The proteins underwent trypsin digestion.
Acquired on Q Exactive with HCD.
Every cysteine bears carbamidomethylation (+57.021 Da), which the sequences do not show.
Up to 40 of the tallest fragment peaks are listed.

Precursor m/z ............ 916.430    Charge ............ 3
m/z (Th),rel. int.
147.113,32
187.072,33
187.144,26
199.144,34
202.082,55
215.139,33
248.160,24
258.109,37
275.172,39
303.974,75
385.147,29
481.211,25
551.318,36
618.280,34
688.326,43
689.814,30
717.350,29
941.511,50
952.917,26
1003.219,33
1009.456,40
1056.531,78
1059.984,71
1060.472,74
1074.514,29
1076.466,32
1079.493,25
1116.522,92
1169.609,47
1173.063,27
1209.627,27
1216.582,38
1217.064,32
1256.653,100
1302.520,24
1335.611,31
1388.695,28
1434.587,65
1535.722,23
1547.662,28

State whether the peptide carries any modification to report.
No reportable modification.

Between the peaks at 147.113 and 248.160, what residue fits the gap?
Subtraction gives 101.047, which matches the residue mass of threonine (T) (101.048).

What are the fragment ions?
y1	147.113
y2	248.160
y6	688.326
y9	1076.466
y12	1434.587
y13	1547.662
y16++	952.917
y17++	1009.456
y18++	1059.984
y19++	1116.522
y20++	1173.063
y21++	1216.582
b2	202.082
y11-NH3	1302.520
b4-H2O	385.147

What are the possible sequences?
{"NSNSLLTLDELIDQDDCISHSETK": "99%"}
Probable second peptide in the scan: GEADAMSLDGGYLYIAGK/2 at m/z 915.93, with b2 187.072, b3 258.109, y3 275.172, y5 551.318, y9 941.511, y10 1056.531, y12 1256.653